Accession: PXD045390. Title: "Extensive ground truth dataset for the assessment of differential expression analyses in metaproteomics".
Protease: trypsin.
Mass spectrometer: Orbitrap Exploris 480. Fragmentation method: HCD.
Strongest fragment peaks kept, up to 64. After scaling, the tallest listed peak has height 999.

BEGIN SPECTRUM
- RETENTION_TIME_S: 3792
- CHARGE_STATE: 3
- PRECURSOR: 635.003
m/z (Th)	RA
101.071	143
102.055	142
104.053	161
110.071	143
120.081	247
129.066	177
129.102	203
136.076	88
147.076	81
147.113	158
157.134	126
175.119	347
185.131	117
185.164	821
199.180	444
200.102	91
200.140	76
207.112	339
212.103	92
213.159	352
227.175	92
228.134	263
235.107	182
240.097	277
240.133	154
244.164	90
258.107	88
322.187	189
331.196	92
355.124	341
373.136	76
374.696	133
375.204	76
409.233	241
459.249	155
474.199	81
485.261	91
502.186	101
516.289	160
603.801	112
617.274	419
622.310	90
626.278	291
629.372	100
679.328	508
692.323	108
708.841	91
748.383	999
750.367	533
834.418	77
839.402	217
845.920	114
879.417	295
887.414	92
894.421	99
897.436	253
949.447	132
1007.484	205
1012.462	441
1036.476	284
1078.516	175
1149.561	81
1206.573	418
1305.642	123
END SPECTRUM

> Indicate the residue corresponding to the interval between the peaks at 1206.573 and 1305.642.
Observed difference: 99.069. Matching residue: valine (V). Residue mass: 99.068.

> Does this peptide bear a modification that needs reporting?
Negative.

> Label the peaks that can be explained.
101.071 immonium Q | 104.053 immonium M | 110.071 immonium H | 175.119 y1 | 185.164 a2 | 200.102 int GAA | 213.159 b2 | 228.134 int VGA | 374.696 y6(2+) | 409.233 y3 | 603.801 y11(2+) | 708.841 y13-17(2+) | 748.383 y6 | 845.920 y16(2+) | 879.417 y7 | 1007.484 y8 | 1078.516 y9 | 1149.561 y10 | 1206.573 y11 | 1305.642 y12

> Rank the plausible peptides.
IVGTVQVGAAQMPNQPHR
Confidence: 99%
Probably mixed in: EQDFAGYHFR/2 at m/z 635.29, with 258.107 b2 | 322.187 y2 | 373.136 b3 | 622.310 y4 | 679.328 y5 | 750.367 y6 | 897.436 y7 | 1012.462 y8